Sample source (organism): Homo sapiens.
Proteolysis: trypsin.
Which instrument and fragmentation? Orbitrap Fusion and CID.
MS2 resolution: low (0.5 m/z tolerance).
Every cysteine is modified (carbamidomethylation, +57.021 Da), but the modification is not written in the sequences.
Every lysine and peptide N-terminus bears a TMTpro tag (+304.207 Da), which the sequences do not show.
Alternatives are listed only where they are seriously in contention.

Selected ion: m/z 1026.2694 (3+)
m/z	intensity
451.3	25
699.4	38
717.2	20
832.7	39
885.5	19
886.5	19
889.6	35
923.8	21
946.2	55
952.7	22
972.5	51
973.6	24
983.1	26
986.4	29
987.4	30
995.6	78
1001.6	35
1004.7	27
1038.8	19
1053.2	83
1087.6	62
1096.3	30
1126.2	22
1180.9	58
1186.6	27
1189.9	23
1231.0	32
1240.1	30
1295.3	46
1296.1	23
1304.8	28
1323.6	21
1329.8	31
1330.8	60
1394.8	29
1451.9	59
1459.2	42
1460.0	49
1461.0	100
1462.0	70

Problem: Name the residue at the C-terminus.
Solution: Lysine [K].

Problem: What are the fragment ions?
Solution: 1053.2 is b13^2 | 995.6 is b12^2 | 1087.6 is y7 | 1180.9 is b16-18^2 | 946.2 is b11^2 | 972.5 is y6 | 832.7 is b9^2 | 699.4 is y3 | 889.6 is b10^2 | 1001.6 is b6 | 1240.1 is b17^2 | 1096.3 is y14^2 | 1304.8 is b18-18^2 | 1186.6 is y8 | 451.3 is y1 | 973.6 is y6 13C | 1189.9 is b16^2 | 1038.8 is y13^2 | 886.5 is b5 | 885.5 is y5

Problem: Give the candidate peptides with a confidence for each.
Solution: LELLIDKTENLVDSSVTFK
Chance of being right: 99%
Next best: none found

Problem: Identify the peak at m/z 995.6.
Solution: It is b12^2 at m/z 995.6: the first 12 residues (LELLIDKTENLV), charge 2+.

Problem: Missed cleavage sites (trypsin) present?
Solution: missed=1; after K7.

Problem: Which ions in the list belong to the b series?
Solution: b5, b6, b9, b10, b11, b12, b13, b16 and b17.

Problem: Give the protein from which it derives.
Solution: Vesicle-associated membrane protein 7 (VAMP7, P51809), residues 154 to 172.